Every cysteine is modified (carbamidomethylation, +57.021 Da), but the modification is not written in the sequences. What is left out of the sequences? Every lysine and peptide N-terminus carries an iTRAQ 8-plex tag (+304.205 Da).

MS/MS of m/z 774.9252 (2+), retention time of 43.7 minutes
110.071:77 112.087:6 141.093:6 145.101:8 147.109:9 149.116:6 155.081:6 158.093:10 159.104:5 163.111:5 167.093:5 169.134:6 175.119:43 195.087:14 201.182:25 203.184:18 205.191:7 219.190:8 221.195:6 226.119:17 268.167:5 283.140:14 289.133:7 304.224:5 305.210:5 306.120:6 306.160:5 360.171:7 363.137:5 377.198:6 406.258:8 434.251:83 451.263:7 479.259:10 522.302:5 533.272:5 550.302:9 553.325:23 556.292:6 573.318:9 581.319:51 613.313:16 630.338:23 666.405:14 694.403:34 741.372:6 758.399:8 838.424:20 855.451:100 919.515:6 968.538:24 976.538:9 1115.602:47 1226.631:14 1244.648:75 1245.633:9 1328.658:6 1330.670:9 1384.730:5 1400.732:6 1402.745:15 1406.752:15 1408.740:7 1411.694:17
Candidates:
1. EFLPQGPVAMR, secure
Modified residues: only the fixed ones
Error: -5.1 ppm
Backbone bonds with an ion: 9 of 10
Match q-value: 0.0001
Fragment assignments:
m/z 855.45: y8
m/z 434.25: b1
m/z 581.32: b2
m/z 1115.60: y10
m/z 175.12: y1
m/z 694.40: b3
m/z 968.54: y9
m/z 553.33: a2
m/z 630.34: y6
m/z 838.42: y8-NH3
m/z 226.12: internal PQ
m/z 613.31: y6-NH3
m/z 283.14: internal PQG
m/z 666.41: a3
m/z 479.26: internal PQGPV
m/z 158.09: y1-NH3
m/z 573.32: y5
m/z 550.30: internal PQGPVA
m/z 976.54: b6
m/z 758.40: y7
m/z 406.26: a1
m/z 289.13: y2-NH3
m/z 360.17: y3-NH3
m/z 112.09: Imm-R-NH3
m/z 556.29: y5-NH3
m/z 919.52: b5
m/z 155.08: internal GP
m/z 741.37: y7-NH3
m/z 377.20: y3
m/z 305.21: cleaved tag
m/z 306.16: y2
m/z 268.17: internal PVA

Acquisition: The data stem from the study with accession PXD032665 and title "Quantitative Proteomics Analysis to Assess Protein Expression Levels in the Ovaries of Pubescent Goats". Sample from Capra hircus. The study compares ovarian protein abundance between prepubertal and pubertal goats of an indigenous breed to find proteins linked to puberty onset. Left ovaries from three prepubertal and three pubertal goats were labelled with iTRAQ, pooled and analysed together by LC-MS/MS. The sample: strain: Anhui white goat; material: ovary; itraq mix: prepubertal and pubertal ovaries. The digest was prepared with trypsin. Note that the instrument was Q Exactive HF.